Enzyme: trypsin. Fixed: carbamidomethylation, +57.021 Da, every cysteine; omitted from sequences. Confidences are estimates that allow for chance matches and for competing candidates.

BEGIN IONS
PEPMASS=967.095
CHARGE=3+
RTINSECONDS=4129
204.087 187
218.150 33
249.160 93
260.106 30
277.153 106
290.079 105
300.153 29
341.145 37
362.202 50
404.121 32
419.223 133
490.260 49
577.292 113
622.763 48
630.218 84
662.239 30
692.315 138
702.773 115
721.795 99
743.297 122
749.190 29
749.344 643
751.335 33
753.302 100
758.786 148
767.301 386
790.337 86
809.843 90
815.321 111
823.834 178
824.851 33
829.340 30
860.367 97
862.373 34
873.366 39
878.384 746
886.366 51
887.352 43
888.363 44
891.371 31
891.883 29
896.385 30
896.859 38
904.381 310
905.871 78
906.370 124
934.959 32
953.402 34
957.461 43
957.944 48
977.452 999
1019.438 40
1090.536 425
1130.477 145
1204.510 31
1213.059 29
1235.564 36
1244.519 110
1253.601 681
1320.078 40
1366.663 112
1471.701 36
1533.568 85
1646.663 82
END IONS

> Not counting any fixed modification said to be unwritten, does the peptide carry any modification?
No modification to report.

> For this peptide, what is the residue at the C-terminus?
K, lysine.

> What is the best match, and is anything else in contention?
LADCSDKNPENCEIYIVEGDSAGGSAK [near certain, 99%]

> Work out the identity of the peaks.
- y2, 218.150
- y4, 362.202
- y5, 419.223
- y6, 490.260
- y7, 577.292
- y8, 692.315
- y9, 749.344
- y10, 878.384
- y11, 977.452
- y12, 1090.536
- y13, 1253.601
- y14, 1366.663
- b3, 300.153
- b6, 662.239
- b7, 790.337
- b8, 904.381
- b10, 1130.477
- b11, 1244.519
- b11++, 622.763
- b12++, 702.773
- b13++, 767.301
- b14, 1646.663
- b14++, 823.834
- y10-H2O, 860.367
- b8-H2O, 886.366
- b8-NH3, 887.352
- b13-NH3++, 758.786
- b14-NH3++, 815.321
- b15-NH3++, 896.859
- b16-NH3++, 953.402
- internal-IY-CO, 249.160
- internal-IY, 277.153
- internal-CE, 290.079
- internal-NPE, 341.145
- internal-ENC, 404.121
- internal-PENCE, 630.218
- internal-PENCEI, 743.297
- b8-NH3 isotope, 888.363

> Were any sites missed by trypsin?
1, on the C-terminal side of K7.

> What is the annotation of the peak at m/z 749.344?
The peak at m/z 749.344 belongs to y9, i.e. the last 9 residues (GDSAGGSAK), charge 1+.

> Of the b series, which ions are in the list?
b3, b6, b7, b8, b10, b11, b12, b13 and b14.